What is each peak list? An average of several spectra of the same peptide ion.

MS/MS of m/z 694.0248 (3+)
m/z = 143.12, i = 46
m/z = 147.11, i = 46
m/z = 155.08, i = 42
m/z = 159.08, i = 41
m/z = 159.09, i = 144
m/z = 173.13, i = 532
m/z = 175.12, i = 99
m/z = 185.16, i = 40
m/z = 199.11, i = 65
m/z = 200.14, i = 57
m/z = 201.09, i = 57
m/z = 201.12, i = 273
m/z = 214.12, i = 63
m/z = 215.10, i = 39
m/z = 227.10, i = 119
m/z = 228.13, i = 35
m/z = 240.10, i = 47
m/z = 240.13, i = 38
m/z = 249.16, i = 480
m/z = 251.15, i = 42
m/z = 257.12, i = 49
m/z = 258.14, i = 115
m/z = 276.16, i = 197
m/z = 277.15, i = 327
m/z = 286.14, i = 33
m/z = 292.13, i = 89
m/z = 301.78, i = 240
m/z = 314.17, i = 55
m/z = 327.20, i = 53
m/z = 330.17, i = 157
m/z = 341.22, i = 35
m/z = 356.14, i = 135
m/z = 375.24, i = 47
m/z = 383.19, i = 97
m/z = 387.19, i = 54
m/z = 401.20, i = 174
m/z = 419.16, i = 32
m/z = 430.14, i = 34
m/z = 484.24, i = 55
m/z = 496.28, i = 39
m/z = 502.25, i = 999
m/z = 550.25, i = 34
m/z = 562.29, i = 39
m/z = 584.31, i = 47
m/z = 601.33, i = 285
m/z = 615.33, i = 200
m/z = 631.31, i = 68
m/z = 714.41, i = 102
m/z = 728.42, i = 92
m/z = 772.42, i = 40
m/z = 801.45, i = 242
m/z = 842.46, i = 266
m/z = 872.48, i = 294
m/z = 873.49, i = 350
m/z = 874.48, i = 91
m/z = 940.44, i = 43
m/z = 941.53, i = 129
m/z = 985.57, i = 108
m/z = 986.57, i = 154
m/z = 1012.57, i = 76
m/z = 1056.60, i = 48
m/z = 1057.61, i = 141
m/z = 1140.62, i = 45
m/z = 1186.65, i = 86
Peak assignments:
147.11 → y1 +K
276.16 → y2 +E
502.25 → y4 +PE
615.33 → y5 +L
728.42 → y6 +L
842.46 → y7 +N
941.53 → y8 +V
1012.57 → y9 +A
1140.62 → y10 +Q
277.15 → b2 +YL
562.29 → b5 +VDA
940.44 → b8 +SYQ
258.14 → y2-H2O
387.19 → y3-H2O
484.24 → y4-H2O
631.31 → b6-H2O
249.16 → a2
286.14 → int(VDA)
327.20 → int(VNL)
341.22 → int(NLL)
356.14 → int(PEE)
Proposed sequence: YLVDASYQQAVNLLPEEK
Estimated probability: 0.99
Lower-ranked matches: none
Modified residues: none | Theoretical neutral mass: 2079.0524 Da | Order not fixed by the main ion series: Y1-L2, V3-A5, S6-Q8, P15-E16

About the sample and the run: The sample was taken from Escherichia coli. Fragmentation: HCD.